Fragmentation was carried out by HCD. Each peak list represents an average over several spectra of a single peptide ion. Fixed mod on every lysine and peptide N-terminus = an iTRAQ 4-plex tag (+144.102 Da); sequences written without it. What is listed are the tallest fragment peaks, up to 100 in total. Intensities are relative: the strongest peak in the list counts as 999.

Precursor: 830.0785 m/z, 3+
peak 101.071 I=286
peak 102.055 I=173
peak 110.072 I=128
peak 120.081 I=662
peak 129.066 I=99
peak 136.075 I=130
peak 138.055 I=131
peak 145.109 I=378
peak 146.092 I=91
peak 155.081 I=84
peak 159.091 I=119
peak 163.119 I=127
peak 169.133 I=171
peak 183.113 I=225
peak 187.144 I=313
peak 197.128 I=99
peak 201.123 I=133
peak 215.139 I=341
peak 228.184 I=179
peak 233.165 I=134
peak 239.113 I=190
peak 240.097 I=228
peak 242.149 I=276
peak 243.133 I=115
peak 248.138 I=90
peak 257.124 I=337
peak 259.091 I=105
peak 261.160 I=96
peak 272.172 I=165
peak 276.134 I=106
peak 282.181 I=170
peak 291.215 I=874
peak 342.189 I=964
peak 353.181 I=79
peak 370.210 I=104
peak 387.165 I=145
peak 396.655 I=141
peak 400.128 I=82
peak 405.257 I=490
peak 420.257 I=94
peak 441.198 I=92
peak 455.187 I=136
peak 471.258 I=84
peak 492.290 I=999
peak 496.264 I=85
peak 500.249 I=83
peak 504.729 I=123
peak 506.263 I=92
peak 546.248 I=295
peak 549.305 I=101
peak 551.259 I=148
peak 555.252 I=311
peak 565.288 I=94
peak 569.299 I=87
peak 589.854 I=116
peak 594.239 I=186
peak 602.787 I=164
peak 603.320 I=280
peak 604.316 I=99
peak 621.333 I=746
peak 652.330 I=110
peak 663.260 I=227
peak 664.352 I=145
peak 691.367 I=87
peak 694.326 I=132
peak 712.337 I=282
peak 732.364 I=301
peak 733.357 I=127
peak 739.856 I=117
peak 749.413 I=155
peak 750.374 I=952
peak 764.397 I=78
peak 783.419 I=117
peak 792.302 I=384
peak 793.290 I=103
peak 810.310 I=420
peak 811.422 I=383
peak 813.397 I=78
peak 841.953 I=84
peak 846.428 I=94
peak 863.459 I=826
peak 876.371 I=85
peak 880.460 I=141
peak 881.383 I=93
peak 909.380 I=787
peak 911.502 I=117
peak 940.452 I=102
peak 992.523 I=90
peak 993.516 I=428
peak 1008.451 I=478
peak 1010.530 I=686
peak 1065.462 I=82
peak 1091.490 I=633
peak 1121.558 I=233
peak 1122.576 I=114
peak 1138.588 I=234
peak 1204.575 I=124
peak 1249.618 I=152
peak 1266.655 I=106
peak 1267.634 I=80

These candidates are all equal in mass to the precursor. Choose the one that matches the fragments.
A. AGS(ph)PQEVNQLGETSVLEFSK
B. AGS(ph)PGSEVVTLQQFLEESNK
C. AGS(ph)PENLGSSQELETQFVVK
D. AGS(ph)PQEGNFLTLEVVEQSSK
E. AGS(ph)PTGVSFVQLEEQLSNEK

Candidate B. b and y ions matched to peaks: 1 for A, 13 for B, 1 for C, 1 for D and 5 for E.

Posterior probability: 99%
Fragment matches: 492.290 y3, 342.189 b3-H3PO4, 750.374 y5, 291.215 y1, 863.459 y6, 909.380 b8, 621.333 y4, 1010.530 y7, 120.081 imm. F, 1091.490 b10-H2O, 405.257 y2, 1008.451 b9, 810.310 b7, 792.302 b7-H2O, 145.109 whole tag, 215.139 int. TL, 257.124 int. QQ, 187.144 int. TL-CO, 732.364 y5-H2O, 101.071 imm. Q, 712.337 b7-H3PO4, 603.320 y4-H2O, 242.149 int. LQ, 1138.588 y8, 1121.558 y8-NH3, 663.260 b6-H2O, 183.113 int. VT-H2O, 594.239 b5, 102.055 imm. E, 1249.618 y9-NH3, 233.165 int. FL-CO, 201.123 int. VT, 733.357 y5-H2O isotope, 1204.575 b11-H2O, 243.133 int. LE, 1122.576 y8-NH3 isotope, 276.134 int. QF, 1266.655 y9, 259.091 int. EE, 370.210 int. LQQ, 604.316 y4-H2O isotope, 197.128 int. TL-H2O, 261.160 int. FL, 846.428 y6-NH3, 881.383 a8, 992.523 y7-H2O, 248.138 int. QF-CO, 569.299 int. PGSEVV, 496.264 b5-H3PO4, 155.081 int. PG, 471.258 int. TLQQ